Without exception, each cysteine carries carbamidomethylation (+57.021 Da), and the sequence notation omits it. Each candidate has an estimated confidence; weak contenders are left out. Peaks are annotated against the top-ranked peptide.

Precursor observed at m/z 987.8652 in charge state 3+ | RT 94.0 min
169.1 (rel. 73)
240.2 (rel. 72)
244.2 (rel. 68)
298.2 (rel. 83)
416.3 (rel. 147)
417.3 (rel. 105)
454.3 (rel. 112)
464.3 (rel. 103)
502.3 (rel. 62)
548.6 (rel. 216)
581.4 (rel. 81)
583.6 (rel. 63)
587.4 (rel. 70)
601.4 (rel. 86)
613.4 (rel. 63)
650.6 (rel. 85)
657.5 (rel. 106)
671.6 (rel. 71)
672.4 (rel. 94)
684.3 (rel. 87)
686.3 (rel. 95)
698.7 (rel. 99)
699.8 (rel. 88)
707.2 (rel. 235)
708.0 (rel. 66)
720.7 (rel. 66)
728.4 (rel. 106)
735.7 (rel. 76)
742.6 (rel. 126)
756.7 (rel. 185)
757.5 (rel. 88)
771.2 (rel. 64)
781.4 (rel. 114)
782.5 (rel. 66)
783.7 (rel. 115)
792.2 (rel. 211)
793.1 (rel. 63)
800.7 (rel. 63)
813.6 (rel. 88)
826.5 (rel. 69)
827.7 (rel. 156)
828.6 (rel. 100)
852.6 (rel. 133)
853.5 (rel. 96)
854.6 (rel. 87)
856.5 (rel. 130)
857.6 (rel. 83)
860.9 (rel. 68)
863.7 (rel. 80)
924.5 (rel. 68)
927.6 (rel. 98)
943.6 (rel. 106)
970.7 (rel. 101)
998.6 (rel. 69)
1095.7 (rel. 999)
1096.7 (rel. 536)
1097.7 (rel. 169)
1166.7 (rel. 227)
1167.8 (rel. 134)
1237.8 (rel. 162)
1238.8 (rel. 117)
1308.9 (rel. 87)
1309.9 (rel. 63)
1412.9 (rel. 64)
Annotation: y2 = 244.2, y3-17 = 298.2, y11^2 = 464.3, y13^2 = 548.6, b5 = 583.6, y7 = 657.5, b12^2 = 671.6, b13^2 = 707.2, y8 = 728.4, b14^2 = 756.7, y9-18 = 781.4, b15^2 = 792.2, b7 = 826.5, b16^2 = 827.7, y10 = 856.5, y10 iso1 = 857.6, y11 = 927.6, y12 = 998.6, y13 = 1095.7, y13 iso1 = 1096.7, y14 = 1166.7, y14 iso1 = 1167.8, y15 = 1237.8, y15 iso1 = 1238.8, y16 = 1308.9, y16 iso1 = 1309.9, b13 = 1412.9
Peptide: IKDILENPEAFAAVAAAAAPAAGAAAAAEAPK (0.99)
Modifications: none
Molecular formula: C132H213N35O42
Precursor error: +4.4 ppm
Matched intensity: 58%
Observed mass: 2960.574 Da
Order not fixed by the main ion series: I1-L5, E6-N7, P8-A12, G23-A24, A26-A30, P31-K32

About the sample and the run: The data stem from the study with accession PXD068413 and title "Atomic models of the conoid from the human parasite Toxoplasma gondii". The sample was sourced from Toxoplasma gondii. Cleavage enzyme: trypsin. The experiment used Orbitrap Eclipse as its mass spectrometer. Fragments were measured at unit resolution, so match them within 0.5 m/z.